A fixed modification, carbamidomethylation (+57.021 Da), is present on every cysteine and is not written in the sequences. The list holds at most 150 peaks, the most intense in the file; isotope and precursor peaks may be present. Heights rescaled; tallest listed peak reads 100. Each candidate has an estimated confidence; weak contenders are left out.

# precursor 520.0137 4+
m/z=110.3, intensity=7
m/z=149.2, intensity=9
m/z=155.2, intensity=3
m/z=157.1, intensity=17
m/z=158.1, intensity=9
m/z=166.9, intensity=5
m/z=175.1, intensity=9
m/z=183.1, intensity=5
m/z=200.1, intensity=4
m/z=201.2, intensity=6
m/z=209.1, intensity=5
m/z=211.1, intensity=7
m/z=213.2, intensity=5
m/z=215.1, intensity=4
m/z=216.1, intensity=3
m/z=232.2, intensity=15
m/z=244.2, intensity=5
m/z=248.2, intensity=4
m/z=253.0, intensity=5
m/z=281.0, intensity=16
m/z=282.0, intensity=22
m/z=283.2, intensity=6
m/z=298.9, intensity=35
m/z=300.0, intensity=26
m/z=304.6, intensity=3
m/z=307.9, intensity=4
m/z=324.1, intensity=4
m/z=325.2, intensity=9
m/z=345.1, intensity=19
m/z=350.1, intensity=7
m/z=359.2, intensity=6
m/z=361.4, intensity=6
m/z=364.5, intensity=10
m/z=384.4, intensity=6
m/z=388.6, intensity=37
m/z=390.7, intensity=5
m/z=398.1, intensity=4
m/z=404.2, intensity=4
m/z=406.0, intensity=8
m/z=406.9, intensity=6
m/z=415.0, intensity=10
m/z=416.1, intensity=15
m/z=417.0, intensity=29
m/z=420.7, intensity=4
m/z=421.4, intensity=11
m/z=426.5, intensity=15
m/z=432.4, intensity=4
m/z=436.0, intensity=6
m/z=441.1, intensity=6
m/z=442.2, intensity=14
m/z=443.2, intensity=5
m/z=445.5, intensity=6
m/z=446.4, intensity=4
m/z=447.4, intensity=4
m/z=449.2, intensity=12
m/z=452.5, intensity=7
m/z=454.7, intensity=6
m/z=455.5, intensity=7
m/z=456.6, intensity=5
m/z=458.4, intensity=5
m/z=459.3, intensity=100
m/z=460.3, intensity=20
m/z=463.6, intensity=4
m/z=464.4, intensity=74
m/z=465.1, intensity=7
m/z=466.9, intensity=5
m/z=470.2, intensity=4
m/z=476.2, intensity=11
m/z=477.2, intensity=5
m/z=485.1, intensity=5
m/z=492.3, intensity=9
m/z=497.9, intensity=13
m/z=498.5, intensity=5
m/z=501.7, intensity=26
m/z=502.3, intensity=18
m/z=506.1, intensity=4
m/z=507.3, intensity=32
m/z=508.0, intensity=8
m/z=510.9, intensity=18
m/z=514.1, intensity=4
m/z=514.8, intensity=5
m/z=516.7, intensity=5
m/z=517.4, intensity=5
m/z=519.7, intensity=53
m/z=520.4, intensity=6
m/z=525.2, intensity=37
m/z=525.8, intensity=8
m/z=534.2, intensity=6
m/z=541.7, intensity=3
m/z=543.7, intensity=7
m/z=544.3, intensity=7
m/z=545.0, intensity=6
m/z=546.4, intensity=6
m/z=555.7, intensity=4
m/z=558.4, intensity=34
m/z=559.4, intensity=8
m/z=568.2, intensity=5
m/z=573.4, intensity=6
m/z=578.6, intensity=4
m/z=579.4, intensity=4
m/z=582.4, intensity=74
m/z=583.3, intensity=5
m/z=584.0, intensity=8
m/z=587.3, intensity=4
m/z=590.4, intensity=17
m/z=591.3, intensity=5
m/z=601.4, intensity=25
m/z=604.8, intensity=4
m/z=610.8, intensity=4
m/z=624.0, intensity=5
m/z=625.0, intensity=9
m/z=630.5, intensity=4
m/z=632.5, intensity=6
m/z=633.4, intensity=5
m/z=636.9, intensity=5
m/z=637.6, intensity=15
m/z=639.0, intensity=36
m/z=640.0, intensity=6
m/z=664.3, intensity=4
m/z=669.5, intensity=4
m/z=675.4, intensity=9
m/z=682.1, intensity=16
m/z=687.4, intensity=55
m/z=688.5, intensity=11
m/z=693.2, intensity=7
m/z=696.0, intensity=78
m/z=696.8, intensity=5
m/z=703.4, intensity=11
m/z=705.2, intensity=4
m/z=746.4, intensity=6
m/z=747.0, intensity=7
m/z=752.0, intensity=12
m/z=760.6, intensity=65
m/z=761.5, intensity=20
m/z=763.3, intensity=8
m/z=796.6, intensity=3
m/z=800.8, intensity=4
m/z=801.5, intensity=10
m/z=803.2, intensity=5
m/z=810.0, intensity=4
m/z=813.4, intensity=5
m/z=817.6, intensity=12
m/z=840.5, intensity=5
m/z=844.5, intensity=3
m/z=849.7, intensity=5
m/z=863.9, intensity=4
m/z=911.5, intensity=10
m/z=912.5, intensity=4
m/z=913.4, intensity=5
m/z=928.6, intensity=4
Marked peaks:
ion	m/z
y4	459.3
b12²⁺	696.0
b10²⁺	582.4
b12³⁺	464.4
b13²⁺	760.6
y6	687.4
b9²⁺	525.2
b10³⁺	388.6
b11²⁺	639.0
y5	558.4
b13³⁺	507.3
y4+i	460.3
y1-H2O	157.1
b5	590.4
y2	232.2
y4-NH3	442.2
b4	476.2
y6+i	688.5
b6	703.4
y7	801.5
b8	911.5
y1	175.1
a6	675.4
y5+i	559.4
y4-NH3+i	443.2
b5+i	591.3
b7	840.5
b4+i	477.2
b8+i	912.5
Candidate peptides:
- RGFN(deam)NIHAHDLNEVNLGR [75%]
- RGFNN(deam)IHAHDLNEVNLGR [20%]
From protein: Large ribosomal subunit protein uL15 (rplO, A9W4S1); Location: 63-80; Organism: Methylorubrum extorquens; Neutral mass: 2076.026 Da

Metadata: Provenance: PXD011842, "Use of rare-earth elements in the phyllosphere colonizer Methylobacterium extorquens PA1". The sample was obtained from Methylorubrum extorquens PA1. Experimental condition: strain: PA1; material: bacterial cells. Proteolytic enzyme: trypsin. Fragment spectra were generated by HCD and measured on Orbitrap Fusion. Fragment tolerance: 0.5 m/z.